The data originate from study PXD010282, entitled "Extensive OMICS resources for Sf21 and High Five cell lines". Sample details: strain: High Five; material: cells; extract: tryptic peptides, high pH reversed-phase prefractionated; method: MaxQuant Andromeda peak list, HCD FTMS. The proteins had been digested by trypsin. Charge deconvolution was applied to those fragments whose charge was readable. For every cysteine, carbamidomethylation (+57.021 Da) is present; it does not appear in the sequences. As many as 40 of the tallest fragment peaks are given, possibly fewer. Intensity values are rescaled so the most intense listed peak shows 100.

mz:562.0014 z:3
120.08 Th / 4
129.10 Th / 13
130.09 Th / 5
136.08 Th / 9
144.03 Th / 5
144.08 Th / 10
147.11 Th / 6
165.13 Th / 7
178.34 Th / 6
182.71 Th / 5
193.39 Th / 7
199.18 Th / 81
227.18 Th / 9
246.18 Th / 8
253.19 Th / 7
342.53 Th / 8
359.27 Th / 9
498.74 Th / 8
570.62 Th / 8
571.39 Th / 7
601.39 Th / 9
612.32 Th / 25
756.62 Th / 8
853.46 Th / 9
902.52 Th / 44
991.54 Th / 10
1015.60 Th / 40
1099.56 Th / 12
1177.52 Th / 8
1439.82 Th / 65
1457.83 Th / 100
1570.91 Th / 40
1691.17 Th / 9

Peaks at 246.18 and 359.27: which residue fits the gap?
The gap is 113.09, which matches leucine or isoleucine (L/I), residue mass 113.08.

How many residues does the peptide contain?
Residues: 15.

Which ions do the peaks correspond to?
y_1-H2O 129.10, y_1-NH3 130.09, y_1 147.11, a_2 199.18, b_2 227.18, y_2 246.18, y_3 359.27, y_5 601.39, y_8 902.52, y_9 1015.60, y_13-H2O 1439.82, y_13 1457.83, y_14 1570.91

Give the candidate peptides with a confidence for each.
1. IIEANKLSDVIEIVK (0.99)

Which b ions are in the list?
b2.

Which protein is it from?
type I protein arginine methyltransferase (LOC113492473, A0A7E5VBR4, Trichoplusia ni), residues 114 to 128.

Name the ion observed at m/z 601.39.
What appears at m/z 601.39 is y_5, namely the last 5 residues (IEIVK), charge 1+.

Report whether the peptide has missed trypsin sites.
1, after K6.